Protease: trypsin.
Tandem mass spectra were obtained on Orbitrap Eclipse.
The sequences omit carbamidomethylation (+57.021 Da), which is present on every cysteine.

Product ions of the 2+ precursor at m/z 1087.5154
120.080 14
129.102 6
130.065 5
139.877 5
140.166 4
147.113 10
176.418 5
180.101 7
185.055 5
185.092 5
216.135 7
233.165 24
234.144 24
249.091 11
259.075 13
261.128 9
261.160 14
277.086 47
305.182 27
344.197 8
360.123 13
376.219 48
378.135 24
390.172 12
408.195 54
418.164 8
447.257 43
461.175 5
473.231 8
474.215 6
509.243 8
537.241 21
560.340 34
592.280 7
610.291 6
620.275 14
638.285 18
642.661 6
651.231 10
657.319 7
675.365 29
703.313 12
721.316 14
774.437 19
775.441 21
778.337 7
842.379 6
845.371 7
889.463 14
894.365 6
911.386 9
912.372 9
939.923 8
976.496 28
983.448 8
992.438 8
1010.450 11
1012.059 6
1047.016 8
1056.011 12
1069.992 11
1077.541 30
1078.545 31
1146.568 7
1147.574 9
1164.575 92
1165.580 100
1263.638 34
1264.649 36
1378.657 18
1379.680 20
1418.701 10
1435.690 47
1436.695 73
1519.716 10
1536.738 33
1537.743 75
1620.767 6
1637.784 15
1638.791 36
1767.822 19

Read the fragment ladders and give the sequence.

The uncharged mass of the precursor at m/z 1087.5154 (2+) is 2173.016 Da.

The y series is read from the C-terminus and starts from water plus a proton (19.018):
y1 147.113: +128.095 = K
y2 234.144: +87.031 = S
y3 305.182: +71.038 = A
y4 376.219: +71.037 = A
y5 447.257: +71.038 = A
y6 560.340: +113.083 = L/I
y7 675.365: +115.025 = D
y8 774.437: +99.072 = V
y9 889.463: +115.026 = D
y10 976.496: +87.033 = S
y11 1077.541: +101.045 = T
y12 1164.575: +87.034 = S
y13 1263.638: +99.063 = V
y15 1435.690: +172.052 = a gap (could be D + G, in either order)
y16 1536.738: +101.048 = T
y17 1637.784: +101.046 = T
From the last y ion to the intact peptide (MH+): 536.24 = a gap, not read here

Start at 1.007 (a proton) and follow the b series from the N-terminus:
b2 261.160: +260.153 = a gap (could be F + L/I, in either order)
b3 408.195: +147.035 = M(+15.99)
b4 537.241: +129.046 = E
b5 638.285: +101.044 = T
b 911.386: +273.101 = a gap (could be C(+57.02) + L/I, or S + W, in either order)
b 1010.450: +99.064 = V

Together the steps give <260.153>M(ox)ETT<172.052>VSTSDVDLAAASK, with each open stretch written as its mass. Read L as L or I.

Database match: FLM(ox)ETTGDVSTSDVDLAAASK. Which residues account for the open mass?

Gap 260.153 -> FL (260.152)
Gap 172.052 -> GD (172.048)
Total: 2173.010 Da calculated, 2173.016 Da from the precursor.

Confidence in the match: 99%
Fragment ions:
120.080 → imm. F
129.102 → y(1)-H2O
147.113 → y(1)
216.135 → y(2)-H2O
233.165 → a(2)
234.144 → y(2)
249.091 → M(ox)E-CO internal
259.075 → M(ox)E-H2O internal
261.128 → LM(ox) internal
261.160 → b(2)
277.086 → M(ox)E internal
305.182 → y(3)
344.197 → b(3)-CH4SO
360.123 → M(ox)ET-H2O internal
376.219 → y(4)
378.135 → M(ox)ET internal
390.172 → LM(ox)E internal
408.195 → b(3)
447.257 → y(5)
509.243 → a(4)
537.241 → b(4)
560.340 → y(6)
610.291 → a(5)
620.275 → b(5)-H2O
638.285 → b(5)
675.365 → y(7)
721.316 → b(6)-H2O
774.437 → y(8)
778.337 → b(7)-H2O
889.463 → y(9)
911.386 → b(8)
976.496 → y(10)
992.438 → b(9)-H2O
1010.450 → b(9)
1077.541 → y(11)
1078.545 → y(11) M+1
1146.568 → y(12)-H2O
1147.574 → y(12)-H2O M+1
1164.575 → y(12)
1165.580 → y(12) M+1
1263.638 → y(13)
1264.649 → y(13) M+1
1435.690 → y(15)
1436.695 → y(15) M+1
1519.716 → y(16)-NH3
1536.738 → y(16)
1620.767 → y(17)-NH3
1637.784 → y(17)